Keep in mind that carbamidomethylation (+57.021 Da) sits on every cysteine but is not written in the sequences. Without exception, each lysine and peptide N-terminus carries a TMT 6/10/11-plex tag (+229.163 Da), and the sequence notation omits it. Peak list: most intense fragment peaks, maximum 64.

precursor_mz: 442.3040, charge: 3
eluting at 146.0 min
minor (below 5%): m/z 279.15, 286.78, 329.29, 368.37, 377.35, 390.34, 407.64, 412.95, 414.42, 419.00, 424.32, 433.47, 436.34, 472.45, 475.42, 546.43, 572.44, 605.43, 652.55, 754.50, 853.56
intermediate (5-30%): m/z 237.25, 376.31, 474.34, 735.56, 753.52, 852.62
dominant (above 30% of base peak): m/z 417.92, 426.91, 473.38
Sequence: VLPITVPK (99%)
Mods: only the fixed ones; Molecular formula: C58[13C]8H115N11[15N]2O14; Precursor error: +0.5 ppm; Share of listed intensity explained: 93%; Bond coverage: 5 of 7; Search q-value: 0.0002; Protein: Targeting protein for Xklp2 (TPX2, Q9ULW0); Protein positions: 478-485; Species: Homo sapiens; Neutral mass: 1323.890 Da; Order taken from the database: L2-I4
Marked peaks: 376.31 = y1, 473.38 = y2, 237.25 = y2^2, 572.44 = y3, 286.78 = y3^2, 329.29 = b1, 652.55 = b4, 753.52 = b5, 852.62 = b6, 426.91 = b6^2, 433.47 = y6-18^2, 735.56 = b5-18, 368.37 = b5-18^2, 417.92 = b6-18^2, 474.34 = y2 M+1, 754.50 = b5 M+1, 853.56 = b6 M+1

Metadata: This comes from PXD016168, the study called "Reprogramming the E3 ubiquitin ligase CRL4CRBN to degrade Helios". The sample was obtained from Homo sapiens. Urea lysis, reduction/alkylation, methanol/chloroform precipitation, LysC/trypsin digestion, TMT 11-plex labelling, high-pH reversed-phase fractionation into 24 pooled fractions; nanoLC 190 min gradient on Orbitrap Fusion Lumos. The sample: run type: fraction series; strain: Jurkat; material: cells; health: T-cell acute lymphoblastic leukemia cell line; time: 4 hours; tmt channels: vehicle (DMSO) x3, ALV1 1 µM, ALV2 1 µM; fraction: 16. Digested with trypsin. Fragmentation by CID; spectra measured on Orbitrap Fusion Lumos. Fragments were measured at unit resolution, so match them within 0.5 m/z.